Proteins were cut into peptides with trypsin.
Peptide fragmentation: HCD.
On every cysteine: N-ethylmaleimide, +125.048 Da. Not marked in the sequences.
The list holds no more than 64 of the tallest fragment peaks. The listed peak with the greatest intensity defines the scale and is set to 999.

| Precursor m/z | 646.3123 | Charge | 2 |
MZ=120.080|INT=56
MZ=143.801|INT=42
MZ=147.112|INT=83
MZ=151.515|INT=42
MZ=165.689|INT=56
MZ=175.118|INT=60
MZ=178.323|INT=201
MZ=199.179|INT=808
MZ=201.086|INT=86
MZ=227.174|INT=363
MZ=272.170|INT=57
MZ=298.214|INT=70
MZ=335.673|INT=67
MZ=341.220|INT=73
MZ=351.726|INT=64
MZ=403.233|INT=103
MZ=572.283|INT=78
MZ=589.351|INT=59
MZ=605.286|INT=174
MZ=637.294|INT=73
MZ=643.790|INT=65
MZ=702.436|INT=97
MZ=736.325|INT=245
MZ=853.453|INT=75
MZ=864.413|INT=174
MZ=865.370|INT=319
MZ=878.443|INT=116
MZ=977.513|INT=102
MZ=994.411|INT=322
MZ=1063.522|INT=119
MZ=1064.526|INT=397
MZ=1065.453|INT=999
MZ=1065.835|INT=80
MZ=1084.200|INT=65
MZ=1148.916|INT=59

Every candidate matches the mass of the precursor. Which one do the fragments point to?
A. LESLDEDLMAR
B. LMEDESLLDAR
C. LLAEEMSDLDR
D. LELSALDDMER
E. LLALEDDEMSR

Candidate C.

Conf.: confident, 99%
Annotated peaks:
y1	175.118
y3	403.233
y5	605.286
y6	736.325
y7	865.370
y8	994.411
y9	1065.453
b2	227.174
b3	298.214
a2	199.179
internal AE	201.086